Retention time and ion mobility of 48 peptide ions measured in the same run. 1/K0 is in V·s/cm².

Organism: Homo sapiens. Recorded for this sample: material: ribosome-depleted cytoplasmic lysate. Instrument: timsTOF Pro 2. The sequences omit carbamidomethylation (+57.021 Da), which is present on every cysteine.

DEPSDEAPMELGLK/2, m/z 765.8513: 68.0 min, 1/K0 0.997
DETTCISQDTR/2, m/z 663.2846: 22.6 min, 1/K0 0.907
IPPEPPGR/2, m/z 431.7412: 24.1 min, 1/K0 0.833
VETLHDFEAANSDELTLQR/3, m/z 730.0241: 67.8 min, 1/K0 0.917
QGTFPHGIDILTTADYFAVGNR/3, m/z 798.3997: 99.6 min, 1/K0 0.946
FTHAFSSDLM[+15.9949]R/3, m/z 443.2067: 37.4 min, 1/K0 0.721
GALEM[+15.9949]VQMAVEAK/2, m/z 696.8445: 64.2 min, 1/K0 0.983
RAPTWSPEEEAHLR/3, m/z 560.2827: 39.1 min, 1/K0 0.843
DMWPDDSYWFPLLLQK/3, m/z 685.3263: 105.6 min, 1/K0 0.914
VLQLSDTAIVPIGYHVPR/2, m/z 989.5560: 86.0 min, 1/K0 1.208
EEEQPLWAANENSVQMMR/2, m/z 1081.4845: 75.3 min, 1/K0 1.174
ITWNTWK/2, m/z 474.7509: 58.0 min, 1/K0 0.760
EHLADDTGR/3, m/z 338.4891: 17.0 min, 1/K0 0.640
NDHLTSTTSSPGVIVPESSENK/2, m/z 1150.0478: 46.2 min, 1/K0 1.205
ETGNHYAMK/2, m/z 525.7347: 9.8 min, 1/K0 0.818
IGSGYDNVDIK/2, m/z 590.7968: 41.2 min, 1/K0 0.886
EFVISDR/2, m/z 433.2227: 40.7 min, 1/K0 0.778
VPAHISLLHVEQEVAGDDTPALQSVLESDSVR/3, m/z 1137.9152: 94.2 min, 1/K0 1.106
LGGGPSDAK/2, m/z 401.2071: 10.1 min, 1/K0 0.710
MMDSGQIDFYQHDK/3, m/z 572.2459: 51.4 min, 1/K0 0.845
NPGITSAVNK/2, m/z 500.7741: 24.1 min, 1/K0 0.806
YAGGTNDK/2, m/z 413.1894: 6.9 min, 1/K0 0.729
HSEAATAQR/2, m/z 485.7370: 4.3 min, 1/K0 0.809
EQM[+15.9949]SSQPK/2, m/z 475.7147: 3.3 min, 1/K0 0.768
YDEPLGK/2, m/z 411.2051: 23.8 min, 1/K0 0.760
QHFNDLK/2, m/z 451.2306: 13.7 min, 1/K0 0.801
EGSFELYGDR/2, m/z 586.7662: 49.5 min, 1/K0 0.872
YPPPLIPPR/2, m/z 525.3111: 62.1 min, 1/K0 0.844
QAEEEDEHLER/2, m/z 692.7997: 13.2 min, 1/K0 0.948
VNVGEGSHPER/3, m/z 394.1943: 11.3 min, 1/K0 0.708
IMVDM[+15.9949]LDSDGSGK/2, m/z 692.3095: 46.2 min, 1/K0 0.968
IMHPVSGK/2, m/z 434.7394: 11.8 min, 1/K0 0.779
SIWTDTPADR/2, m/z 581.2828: 47.7 min, 1/K0 0.880
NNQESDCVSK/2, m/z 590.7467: 9.0 min, 1/K0 0.864
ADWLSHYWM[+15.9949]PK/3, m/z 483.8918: 71.2 min, 1/K0 0.816
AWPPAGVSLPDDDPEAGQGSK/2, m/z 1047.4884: 73.9 min, 1/K0 1.158
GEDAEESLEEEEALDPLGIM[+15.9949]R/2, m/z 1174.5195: 86.9 min, 1/K0 1.224
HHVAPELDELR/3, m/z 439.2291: 35.2 min, 1/K0 0.739
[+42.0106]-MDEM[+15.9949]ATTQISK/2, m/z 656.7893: 45.7 min, 1/K0 0.956
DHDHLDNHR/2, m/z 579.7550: 6.0 min, 1/K0 0.841
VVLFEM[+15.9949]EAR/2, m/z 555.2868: 53.8 min, 1/K0 0.883
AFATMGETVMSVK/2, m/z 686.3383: 67.1 min, 1/K0 0.992
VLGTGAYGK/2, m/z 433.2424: 23.5 min, 1/K0 0.783
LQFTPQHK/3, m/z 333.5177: 22.6 min, 1/K0 0.673
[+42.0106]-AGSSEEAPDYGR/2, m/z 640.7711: 31.0 min, 1/K0 0.911
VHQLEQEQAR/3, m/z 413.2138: 10.5 min, 1/K0 0.698
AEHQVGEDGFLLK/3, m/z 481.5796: 50.1 min, 1/K0 0.770
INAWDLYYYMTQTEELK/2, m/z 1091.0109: 104.6 min, 1/K0 1.243